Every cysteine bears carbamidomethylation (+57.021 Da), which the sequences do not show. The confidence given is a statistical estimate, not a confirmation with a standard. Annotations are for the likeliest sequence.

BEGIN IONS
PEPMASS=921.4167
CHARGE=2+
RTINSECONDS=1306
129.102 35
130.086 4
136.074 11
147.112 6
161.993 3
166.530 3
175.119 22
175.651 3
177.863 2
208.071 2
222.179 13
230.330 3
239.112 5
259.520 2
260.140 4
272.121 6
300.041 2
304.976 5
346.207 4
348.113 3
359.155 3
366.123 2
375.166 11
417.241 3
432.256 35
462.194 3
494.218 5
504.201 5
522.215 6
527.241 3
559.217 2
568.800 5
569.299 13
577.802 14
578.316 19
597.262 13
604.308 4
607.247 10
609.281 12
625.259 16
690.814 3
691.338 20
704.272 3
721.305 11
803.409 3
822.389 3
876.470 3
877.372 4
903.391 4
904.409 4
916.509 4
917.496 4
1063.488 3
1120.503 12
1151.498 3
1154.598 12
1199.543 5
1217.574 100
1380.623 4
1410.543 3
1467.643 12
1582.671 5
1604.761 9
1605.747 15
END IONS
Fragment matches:
| m/z | ion |
|---|---|
| 175.119 | y1 |
| 432.256 | y3 |
| 604.308 | y5 |
| 691.338 | y6 |
| 1063.488 | y10 |
| 1120.503 | y11 |
| 1217.574 | y12 |
| 609.281 | y12(2+) |
| 1380.623 | y13 |
| 690.814 | y13(2+) |
| 1467.643 | y14 |
| 1582.671 | y15 |
| 260.140 | b2 |
| 375.166 | b3 |
| 462.194 | b4 |
| 625.259 | b5 |
| 1151.498 | b11 |
| 1410.543 | b14 |
| 1199.543 | y12-18 |
| 607.247 | b5-18 |
| 597.262 | a5 |
| 348.113 | int. DSY-18 |
| 366.123 | int. DSY |
| 494.218 | int. KDSY |
| 527.241 | int. PGGSID |
| 136.074 | immonium Y |
Best match: MKDSYPGGSIDSGN(deam)KER
Match confidence: 95%
Modified residues: deamidation on N14 | Elemental formula: C75H120N22O30S | Explained intensity: 57% | Neutral mass: 1840.819 Da | Stretches of unproven order: M1-K2, G8-D11, G13-N14, K15-E16

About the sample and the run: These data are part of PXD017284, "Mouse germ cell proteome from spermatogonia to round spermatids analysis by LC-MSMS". Sample organism: Mus musculus. The sample: material: male germ cells; time: round spermatids; fraction: fraction 1. Digestion enzyme: trypsin. Setup: Q Exactive HF, HCD.